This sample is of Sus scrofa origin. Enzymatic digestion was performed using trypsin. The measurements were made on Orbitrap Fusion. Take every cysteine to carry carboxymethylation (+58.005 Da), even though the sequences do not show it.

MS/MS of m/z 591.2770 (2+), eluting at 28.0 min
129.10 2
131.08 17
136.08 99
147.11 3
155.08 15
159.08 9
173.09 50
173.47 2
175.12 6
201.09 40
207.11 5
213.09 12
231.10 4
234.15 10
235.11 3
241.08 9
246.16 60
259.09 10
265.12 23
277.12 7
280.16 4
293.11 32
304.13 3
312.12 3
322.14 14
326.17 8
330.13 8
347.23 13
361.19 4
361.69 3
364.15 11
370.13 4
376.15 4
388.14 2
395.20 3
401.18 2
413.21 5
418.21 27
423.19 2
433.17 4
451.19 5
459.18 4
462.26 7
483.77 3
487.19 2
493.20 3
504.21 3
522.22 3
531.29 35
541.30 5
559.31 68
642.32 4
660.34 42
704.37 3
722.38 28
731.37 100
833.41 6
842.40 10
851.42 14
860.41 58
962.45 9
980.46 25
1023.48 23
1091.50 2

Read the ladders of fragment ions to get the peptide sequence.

Taking the precursor at m/z 591.2770 with its charge of 2+, we get a neutral mass of 1180.539 Da.

Here is the y series, read from the C-terminus and starting from water plus a proton (19.018):
y1 175.12: +156.10 = R
y2 246.16: +71.04 = A
y3 361.19: +115.03 = D
y4 418.21: +57.02 = G
y5 531.29: +113.08 = L/I
y6 660.34: +129.05 = E
y7 731.37: +71.03 = A
y8 860.41: +129.04 = E
y9 1023.48: +163.07 = Y
Difference between MH+ and the last y ion: 158.07 = a gap, perhaps A + S, or G + T

b series | from N-terminus | start H+ (1.007):
b2 159.08: +158.07 = a gap, perhaps A + S, or G + T
b3 322.14: +163.06 = Y
b4 451.19: +129.05 = E
b5 522.22: +71.03 = A

Putting the steps together: [158.07]YEAELGDAR. This is not a full sequence. Leu and Ile weigh the same, so both are written L.

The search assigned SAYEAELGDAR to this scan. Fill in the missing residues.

The gap of 158.07 is SA, calculated 158.069.
Its calculated mass is 1180.536 Da, and the precursor gives 1180.539.

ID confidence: 0.99
What each peak is:
731.37 y7+
136.08 Imm-Y
246.16 y2+
860.41 y8+
660.34 y6+
531.29 y5+
293.11 internal YE
418.21 y4+
265.12 internal YE-CO
1023.48 y9+
131.08 a2+
322.14 b3+
364.15 internal AYE
842.40 y8-H2O+
159.08 b2+
175.12 y1+
451.19 b4+
207.11 internal AY-CO
433.17 b4-H2O+
642.32 y6-H2O+
361.19 y3+
522.22 b5+
493.20 internal YEAE
504.21 b5-H2O+
235.11 internal AY
304.13 b3-H2O+
423.19 a4+
401.18 y4-NH3+
Another precursor seems to contribute: AEEEYPDLSK, 2+, precursor 590.77. Ions: y1+ 147.11, b2+ 201.09, y2+ 234.15, b3+ 330.13, y3+ 347.23, b4+ 459.18, y4+ 462.26, y5+ 559.31, y6+ 722.38, y7+ 851.42, y8+ 980.46